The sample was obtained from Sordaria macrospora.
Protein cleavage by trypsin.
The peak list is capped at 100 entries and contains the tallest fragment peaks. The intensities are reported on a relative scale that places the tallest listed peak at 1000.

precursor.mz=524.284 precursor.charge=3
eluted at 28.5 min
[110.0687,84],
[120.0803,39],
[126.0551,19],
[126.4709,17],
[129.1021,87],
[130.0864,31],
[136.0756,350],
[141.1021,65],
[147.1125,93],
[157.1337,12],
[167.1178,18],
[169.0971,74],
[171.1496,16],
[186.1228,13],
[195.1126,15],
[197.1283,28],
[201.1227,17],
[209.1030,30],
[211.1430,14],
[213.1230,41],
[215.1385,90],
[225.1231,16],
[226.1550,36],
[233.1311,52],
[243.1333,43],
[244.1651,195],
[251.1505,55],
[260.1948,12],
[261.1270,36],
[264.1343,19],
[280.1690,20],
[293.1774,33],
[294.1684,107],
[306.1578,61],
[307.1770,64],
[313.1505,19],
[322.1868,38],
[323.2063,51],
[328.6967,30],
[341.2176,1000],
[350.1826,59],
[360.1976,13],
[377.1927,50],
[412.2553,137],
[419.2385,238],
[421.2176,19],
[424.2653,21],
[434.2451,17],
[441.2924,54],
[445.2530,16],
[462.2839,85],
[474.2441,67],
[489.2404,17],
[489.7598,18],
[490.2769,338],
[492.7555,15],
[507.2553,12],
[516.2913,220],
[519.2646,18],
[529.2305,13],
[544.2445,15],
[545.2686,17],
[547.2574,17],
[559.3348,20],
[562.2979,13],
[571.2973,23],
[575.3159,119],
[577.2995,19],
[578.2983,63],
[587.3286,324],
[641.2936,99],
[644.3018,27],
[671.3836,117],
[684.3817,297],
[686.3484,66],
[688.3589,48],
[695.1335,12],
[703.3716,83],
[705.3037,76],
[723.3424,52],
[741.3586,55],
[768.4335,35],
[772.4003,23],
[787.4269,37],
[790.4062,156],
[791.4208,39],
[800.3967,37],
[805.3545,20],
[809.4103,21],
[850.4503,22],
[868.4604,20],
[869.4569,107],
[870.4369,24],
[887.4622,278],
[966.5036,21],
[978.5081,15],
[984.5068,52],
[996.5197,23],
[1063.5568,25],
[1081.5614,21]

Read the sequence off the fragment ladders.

The precursor is at m/z 524.284, its charge is 3+, and its neutral mass is 1569.830 Da.

The y-ion series, read from the C-terminus, with a start of 19.018 (water plus a proton):
y1 147.1125: +128.0947 = K
y2 244.1651: +97.0526 = P
y3 341.2176: +97.0525 = P
y4 412.2553: +71.0377 = A
y5 575.3159: +163.0606 = Y
y6 703.3716: +128.0557 = Q
y7 790.4062: +87.0346 = S
y8 887.4622: +97.0560 = P
y9 984.5068: +97.0446 = P
y10 1081.5614: +97.0546 = P
Intact peptide (MH+) less the final y ion: 489.28 = residues not identified by this step

Start at 1.007 (a proton) and follow the b series from the N-terminus:
b2 169.0971: +168.0898 = a gap that could be A + P
b4 377.1927: +208.0956 = a gap that could be A + H
b5 490.2769: +113.0842 = L/I
b6 587.3286: +97.0517 = P
b7 684.3817: +97.0531 = P
b9 868.4604: +184.0787 = a gap that could be P + S
b10 996.5197: +128.0593 = Q

These steps get as far as [gap 168.0898][gap 208.0956]LPPPSQYAPPK, leaving the gaps open. L stands for leucine or isoleucine, which have the same mass.

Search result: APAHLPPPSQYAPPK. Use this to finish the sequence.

168.0898: AP, 168.090 by calculation
208.0956: AH, 208.096 by calculation
Its calculated mass is 1569.830 Da, and the precursor gives 1569.830.

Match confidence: 99%
Ion assignments:
110.07	imm H
129.10	y1-H2O
130.09	y1-NH3
136.08	imm Y
141.10	a2
147.11	y1
167.12	internal PP-CO
169.10	b2
195.11	internal PP
209.10	internal AH
211.14	internal LP
226.16	y2-H2O
244.17	y2
251.15	internal HL
294.17	b6²⁺
306.16	internal PAH
313.15	internal PSQ
322.19	internal AHL
323.21	y3-H2O
341.22	y3
377.19	b4
412.26	y4
419.24	internal PAHL
445.25	internal HLPP
462.28	a5
489.76	b10-H2O²⁺
490.28	b5
492.76	y9²⁺
507.26	internal PPPSQ
516.29	internal PAHLP
559.33	a6
571.30	b11-H2O²⁺
575.32	y5
587.33	b6
644.30	internal PPSQYA
684.38	b7
686.35	y6-NH3
703.37	y6
772.40	y7-H2O
790.41	y7
850.45	b9-H2O
868.46	b9
869.46	y8-H2O
870.44	y8-NH3
887.46	y8
966.50	y9-H2O
978.51	b10-H2O
984.51	y9
996.52	b10
1063.56	y10-H2O
1081.56	y10
Probable co-eluting peptide: KMGVEC(cam)PPPLTNAR (3+), giving y3 360.20, y6 671.38, b6 705.30, y7 768.43